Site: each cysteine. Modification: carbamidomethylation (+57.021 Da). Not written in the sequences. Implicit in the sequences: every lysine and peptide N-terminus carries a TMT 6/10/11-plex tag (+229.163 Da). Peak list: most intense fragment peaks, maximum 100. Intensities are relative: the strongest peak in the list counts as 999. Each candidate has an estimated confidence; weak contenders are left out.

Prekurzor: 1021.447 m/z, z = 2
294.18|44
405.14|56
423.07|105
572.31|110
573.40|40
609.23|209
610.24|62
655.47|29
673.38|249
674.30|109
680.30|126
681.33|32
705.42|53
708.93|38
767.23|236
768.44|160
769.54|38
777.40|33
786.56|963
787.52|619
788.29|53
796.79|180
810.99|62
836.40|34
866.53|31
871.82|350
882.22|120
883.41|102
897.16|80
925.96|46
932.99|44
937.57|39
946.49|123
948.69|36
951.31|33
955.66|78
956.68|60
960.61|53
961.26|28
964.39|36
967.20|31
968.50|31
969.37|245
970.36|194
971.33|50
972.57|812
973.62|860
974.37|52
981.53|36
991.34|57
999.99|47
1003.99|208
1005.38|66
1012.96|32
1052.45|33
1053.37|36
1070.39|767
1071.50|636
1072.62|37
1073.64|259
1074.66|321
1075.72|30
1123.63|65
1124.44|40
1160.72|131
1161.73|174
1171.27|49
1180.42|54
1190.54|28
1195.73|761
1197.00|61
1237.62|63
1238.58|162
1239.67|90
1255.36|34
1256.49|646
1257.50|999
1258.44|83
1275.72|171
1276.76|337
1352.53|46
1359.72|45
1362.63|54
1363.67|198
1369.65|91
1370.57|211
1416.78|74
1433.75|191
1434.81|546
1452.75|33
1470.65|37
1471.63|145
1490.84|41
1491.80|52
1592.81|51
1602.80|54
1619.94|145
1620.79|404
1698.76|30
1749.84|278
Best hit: DNLTLWTSDSAGEECD (near certain)
Monoisotopic mass: 2040.8785 Da
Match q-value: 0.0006
From protein: 14-3-3 protein theta (YWHAQ, P27348)
Protein positions: 223-238
Neutral mass: 2040.879 Da
Cleavage: one end was not made by the enzyme
Ions assigned: 294.18 y2, 405.14 y3-H2O, 423.07 y3, 572.31 b3, 573.40 b3 13C, 609.23 y5, 610.24 y5 13C, 655.47 b4-H2O, 673.38 b4, 674.30 b4 13C, 680.30 y6, 681.33 y6 13C, 767.23 y7, 786.56 b5, 787.52 b5 13C, 882.22 y8, 951.31 y9-H2O, 955.66 b6-NH3, 956.68 b6-NH3 13C, 969.37 y9, 970.36 y9 13C, 972.57 b6, 1052.45 y10-H2O, 1070.39 y10, 1071.50 y10 13C, 1073.64 b7, 1160.72 b8, 1256.49 y11, 1275.72 b9, 1362.63 b10, 1369.65 y12, 1416.78 b11-NH3, 1433.75 b11, 1470.65 y13, 1490.84 b12, 1602.80 b13-NH3, 1619.94 b13

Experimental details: The sample was obtained from Homo sapiens. The protease here was trypsin. The spectra come from Orbitrap Fusion Lumos, and fragmentation was by CID. Fragments were measured at unit resolution, so match them within 0.5 m/z.